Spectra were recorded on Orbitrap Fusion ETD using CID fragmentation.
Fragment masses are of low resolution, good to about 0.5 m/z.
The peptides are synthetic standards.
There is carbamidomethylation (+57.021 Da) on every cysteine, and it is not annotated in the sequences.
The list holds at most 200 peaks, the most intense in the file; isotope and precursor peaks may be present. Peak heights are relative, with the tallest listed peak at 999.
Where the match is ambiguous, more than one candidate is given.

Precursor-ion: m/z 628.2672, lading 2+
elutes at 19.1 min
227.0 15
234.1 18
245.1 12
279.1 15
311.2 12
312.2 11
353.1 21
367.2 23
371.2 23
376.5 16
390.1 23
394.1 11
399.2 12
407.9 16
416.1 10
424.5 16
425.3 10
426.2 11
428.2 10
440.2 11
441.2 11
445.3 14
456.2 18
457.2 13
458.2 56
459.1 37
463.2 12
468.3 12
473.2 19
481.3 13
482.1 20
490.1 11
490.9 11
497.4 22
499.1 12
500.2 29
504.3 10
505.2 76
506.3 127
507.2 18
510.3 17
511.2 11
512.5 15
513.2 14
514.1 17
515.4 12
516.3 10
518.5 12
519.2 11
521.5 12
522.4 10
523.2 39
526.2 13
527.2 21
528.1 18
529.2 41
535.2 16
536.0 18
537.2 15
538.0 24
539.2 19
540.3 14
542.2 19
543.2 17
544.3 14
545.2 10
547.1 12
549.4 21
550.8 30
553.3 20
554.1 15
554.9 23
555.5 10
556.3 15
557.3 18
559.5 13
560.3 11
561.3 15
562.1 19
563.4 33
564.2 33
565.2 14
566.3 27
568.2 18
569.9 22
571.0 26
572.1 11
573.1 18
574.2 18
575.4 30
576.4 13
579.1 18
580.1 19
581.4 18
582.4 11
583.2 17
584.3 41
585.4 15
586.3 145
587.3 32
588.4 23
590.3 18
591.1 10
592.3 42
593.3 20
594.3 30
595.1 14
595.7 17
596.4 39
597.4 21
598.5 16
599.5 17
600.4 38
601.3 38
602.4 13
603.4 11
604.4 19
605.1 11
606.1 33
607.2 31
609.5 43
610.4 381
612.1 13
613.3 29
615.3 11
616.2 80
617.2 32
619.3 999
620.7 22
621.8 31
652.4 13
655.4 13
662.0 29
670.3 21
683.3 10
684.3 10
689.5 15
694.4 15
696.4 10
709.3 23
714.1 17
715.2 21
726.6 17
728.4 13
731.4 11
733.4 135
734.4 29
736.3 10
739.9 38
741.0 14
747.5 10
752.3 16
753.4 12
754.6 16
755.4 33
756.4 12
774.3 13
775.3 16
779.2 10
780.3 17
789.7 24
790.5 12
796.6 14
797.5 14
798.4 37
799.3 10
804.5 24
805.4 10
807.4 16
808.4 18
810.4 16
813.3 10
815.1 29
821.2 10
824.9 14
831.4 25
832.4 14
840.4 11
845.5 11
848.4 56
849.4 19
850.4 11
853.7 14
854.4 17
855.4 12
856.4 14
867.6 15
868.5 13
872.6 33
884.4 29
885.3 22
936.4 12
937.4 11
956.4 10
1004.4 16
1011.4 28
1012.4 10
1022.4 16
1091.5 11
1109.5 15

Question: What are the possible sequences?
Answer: EDYDFGASHSK 0.99

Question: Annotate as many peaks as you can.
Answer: 371.2 = y(3), 390.1 = b(3)-H2O, 458.2 = y(4), 505.2 = b(4)-H2O, 506.3 = y(9)++, 523.2 = b(4), 529.2 = y(5), 586.3 = y(6), 587.3 = y(6) iso1, 619.3 = precursor-H2O++, 670.3 = b(5), 709.3 = b(6)-H2O, 733.4 = y(7), 734.4 = y(7) iso1, 798.4 = b(7), 799.3 = b(7) iso1, 831.4 = y(8)-NH3, 832.4 = y(8)-NH3 iso1, 848.4 = y(8), 849.4 = y(8) iso1, 1011.4 = y(9), 1012.4 = y(9) iso1

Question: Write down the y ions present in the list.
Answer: y3, y4, y5, y6, y7, y8 and y9.